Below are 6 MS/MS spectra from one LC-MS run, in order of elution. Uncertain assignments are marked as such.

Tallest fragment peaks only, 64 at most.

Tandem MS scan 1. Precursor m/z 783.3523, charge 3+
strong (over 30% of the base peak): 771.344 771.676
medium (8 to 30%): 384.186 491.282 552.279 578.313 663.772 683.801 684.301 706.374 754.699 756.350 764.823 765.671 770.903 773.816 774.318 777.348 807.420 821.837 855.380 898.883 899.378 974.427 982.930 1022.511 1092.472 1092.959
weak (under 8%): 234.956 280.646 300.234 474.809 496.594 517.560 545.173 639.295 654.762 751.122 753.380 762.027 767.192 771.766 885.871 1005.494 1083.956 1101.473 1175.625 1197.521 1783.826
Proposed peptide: APNTPASGANGDGS[Dehydrated]M[Oxidation]SQTQSGSTVK - unlikely, 15% / APNTPAS[Dehydrated]GANGDGSM[Oxidation]SQTQSGSTVK - unlikely, 10% / APNTPASGANGD[Dehydrated]GSM[Oxidation]SQTQSGSTVK - unlikely, 10% / something else - likely, 65%
Neutral mass: 2347.035 Da
Fragment ions for the leading candidate: 384.19 b4, 491.28 y5, 552.28 b6, 578.31 y6, 639.30 y13-H2O 2+, 706.37 y7, 777.35 p-H2O 3+, 807.42 y8, 855.38 y18 2+, 898.88 y19 2+, 899.38 y19 2+ isotope, 974.43 y21-NH3 2+, 982.93 y21 2+, 1005.49 y10-NH3, 1022.51 y10, 1092.47 b13-H2O

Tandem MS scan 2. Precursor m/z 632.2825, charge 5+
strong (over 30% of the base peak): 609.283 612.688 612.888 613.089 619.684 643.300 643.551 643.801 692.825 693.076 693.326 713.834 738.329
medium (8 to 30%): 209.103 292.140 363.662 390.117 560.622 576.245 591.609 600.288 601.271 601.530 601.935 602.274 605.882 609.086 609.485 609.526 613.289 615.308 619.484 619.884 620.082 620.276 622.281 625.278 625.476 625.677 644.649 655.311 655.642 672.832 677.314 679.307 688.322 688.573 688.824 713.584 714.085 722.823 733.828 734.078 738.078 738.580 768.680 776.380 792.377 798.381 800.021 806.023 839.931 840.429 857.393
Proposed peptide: AHT[Phospho]PTPGIYM[Oxidation]GRPTHSGGGGGGGGGGGGGGGGGGRR - unlikely, 30% / AHT[Phospho]PTP[Oxidation]GIYMGRPTHSGGGGGGGGGGGGGGGGGGRR - unlikely, 25% / something else - possible, 45%
Neutral mass: 3156.376 Da
Fragment ions for the leading candidate: 209.10 b2, 292.14 b3-H3PO4, 390.12 b3, 612.69 p-H3PO4 5+, 612.89 p-H3PO4 5+ isotope, 613.09 p-H3PO4 5+ 2nd isotope, 613.29 p-H3PO4 5+ 3rd isotope, 619.48 p-CH4SO 5+, 619.68 p-CH4SO 5+ isotope, 619.88 p-CH4SO 5+ 2nd isotope, 620.08 p-CH4SO 5+ 3rd isotope, 622.28 y18 2+, 679.31 y20 2+, 722.82 y21 2+, 738.33 b13 2+, 857.39 b15 2+

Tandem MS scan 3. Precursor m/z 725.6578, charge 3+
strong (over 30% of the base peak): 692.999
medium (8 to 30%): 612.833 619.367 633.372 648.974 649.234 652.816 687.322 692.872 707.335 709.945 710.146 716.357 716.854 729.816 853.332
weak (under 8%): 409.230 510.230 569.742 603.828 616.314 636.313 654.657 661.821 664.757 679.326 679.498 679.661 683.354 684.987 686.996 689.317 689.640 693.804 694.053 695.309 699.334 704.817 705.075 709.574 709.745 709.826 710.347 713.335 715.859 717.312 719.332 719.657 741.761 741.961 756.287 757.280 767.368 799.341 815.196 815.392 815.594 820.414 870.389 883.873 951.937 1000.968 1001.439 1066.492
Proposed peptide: DDTSRYDERPGPS[Phospho]PLPHR - probable, 90%
Error: -1.2 ppm
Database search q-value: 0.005
Protein: U1 small nuclear ribonucleoprotein 70 kDa (Snrnp70, Q62376)
Location: 214-231
Taxon: Mus musculus
Neutral mass: 2173.952 Da
Order taken from the database: T3-Y6, E8-R9, P10-P12, P14-L15, P16-R18
Fragment ions: 409.23 y3, 569.74 b9 2+, 612.83 y11-H3PO4 2+, 619.37 y5, 648.97 y16 3+, 652.82 y11-H2O 2+, 661.82 y11 2+, 693.00 p-H3PO4 3+, 695.31 b12 2+, 719.33 y12 2+, 719.66 p-H2O 3+, 729.82 b13-H3PO4 2+, 853.33 b7, 883.87 b15 2+, 951.94 b17-H3PO4 2+

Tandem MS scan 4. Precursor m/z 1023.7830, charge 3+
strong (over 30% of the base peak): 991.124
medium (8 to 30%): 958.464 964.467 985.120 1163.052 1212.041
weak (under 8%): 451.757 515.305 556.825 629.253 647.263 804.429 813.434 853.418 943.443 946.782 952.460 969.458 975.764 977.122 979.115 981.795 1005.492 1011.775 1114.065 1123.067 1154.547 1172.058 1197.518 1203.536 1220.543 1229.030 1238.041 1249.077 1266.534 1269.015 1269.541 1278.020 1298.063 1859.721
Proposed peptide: SGSGSVGN[Deamidated]GSSRYS[Phospho]PSQNS[Phospho]PIHHIPSRR - probable, 90%
Error: +0.7 ppm
Protein: Bcl-2-associated transcription factor 1 (Bclaf1, Q8K019)
Location: 271-298
Taxon: Mus musculus
Neutral mass: 3068.327 Da
Order taken from the database: S1-G2, S3-V6, G7-N8, G9-Y13, P15-S19, P20-I21, H22-I24, P25-R28
Fragment ions: 451.76 y7 2+, 515.31 y4, 556.83 y9 2+, 629.25 b8-H2O, 647.26 b8, 804.43 y14-H3PO4 2+, 853.42 y14 2+, 969.46 y16-H3PO4 2+, 975.76 y26 3+, 991.12 p-H3PO4 3+, 1163.05 y20-H3PO4 2+, 1197.52 b13, 1203.54 y20-NH3 2+, 1212.04 y20 2+, 1229.03 b24-H3PO4 2+, 1249.08 y22-H3PO4 2+, 1266.53 b14-H3PO4, 1269.02 b24-H2O 2+, 1278.02 b24 2+, 1298.06 y22 2+, 1859.72 b19-H3PO4

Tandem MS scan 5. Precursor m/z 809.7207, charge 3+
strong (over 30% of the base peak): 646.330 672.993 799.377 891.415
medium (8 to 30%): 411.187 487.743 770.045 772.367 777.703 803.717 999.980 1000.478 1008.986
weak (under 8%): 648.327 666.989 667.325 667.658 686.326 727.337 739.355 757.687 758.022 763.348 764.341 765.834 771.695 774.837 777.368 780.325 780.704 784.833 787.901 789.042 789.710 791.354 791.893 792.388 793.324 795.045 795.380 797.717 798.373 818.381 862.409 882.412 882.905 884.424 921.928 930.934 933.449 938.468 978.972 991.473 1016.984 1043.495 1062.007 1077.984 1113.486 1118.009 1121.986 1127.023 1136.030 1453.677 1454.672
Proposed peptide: PPTDPYGRPPPYDRGDYGPPGR - probable, 90%
Error: -0.0 ppm
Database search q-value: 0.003
Protein: Cleavage and polyadenylation specificity factor subunit 6 (Cpsf6, Q6NVF9)
Location: 379-400
Taxon: Mus musculus
Neutral mass: 2426.140 Da
Order taken from the database: P2-D4, P5-R8, P9-D13, G15-D16, Y17-G21
Fragment ions: 411.19 b4, 487.74 y9 2+, 646.33 y6, 686.33 PPYDRG internal, 727.34 b13 2+, 772.37 y14 2+, 777.37 y21 3+, 777.70 y21 3+ isotope, 803.72 p-H2O 3+, 818.38 y8, 882.41 b16-H2O 2+, 882.91 b16-NH3 2+, 884.42 b8, 891.42 b16 2+, 999.98 y18-H2O 2+, 1000.48 y18-NH3 2+, 1008.99 y18 2+, 1118.01 b21-H2O 2+, 1127.02 b21 2+, 1453.68 b13, 1454.67 b13 isotope

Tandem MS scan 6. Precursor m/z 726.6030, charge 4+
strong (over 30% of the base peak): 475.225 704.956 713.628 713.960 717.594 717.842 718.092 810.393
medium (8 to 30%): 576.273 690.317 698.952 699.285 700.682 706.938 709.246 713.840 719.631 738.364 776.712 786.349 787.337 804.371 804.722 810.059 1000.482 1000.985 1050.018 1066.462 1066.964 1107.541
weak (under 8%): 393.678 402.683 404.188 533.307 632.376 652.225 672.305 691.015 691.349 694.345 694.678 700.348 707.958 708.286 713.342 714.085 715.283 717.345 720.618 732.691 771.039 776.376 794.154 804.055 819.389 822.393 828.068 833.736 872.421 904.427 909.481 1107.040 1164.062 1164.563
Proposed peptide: unknown
Neutral mass: 2902.383 Da

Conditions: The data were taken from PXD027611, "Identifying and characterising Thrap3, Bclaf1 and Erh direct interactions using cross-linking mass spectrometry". Source species: Mus musculus. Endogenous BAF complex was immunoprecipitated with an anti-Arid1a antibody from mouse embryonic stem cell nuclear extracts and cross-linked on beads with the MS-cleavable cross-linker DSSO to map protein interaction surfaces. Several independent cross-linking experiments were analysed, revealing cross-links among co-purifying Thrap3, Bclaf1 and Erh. The sample: strain: mouse embryonic stem cells; material: nuclear extract; treatment: DSSO cross-linking; extract: anti-ARID1A immunoprecipitation, high-pH reversed-phase fractionated. enzyme=trypsin. Instrument and fragmentation method: Orbitrap Fusion Lumos, CID.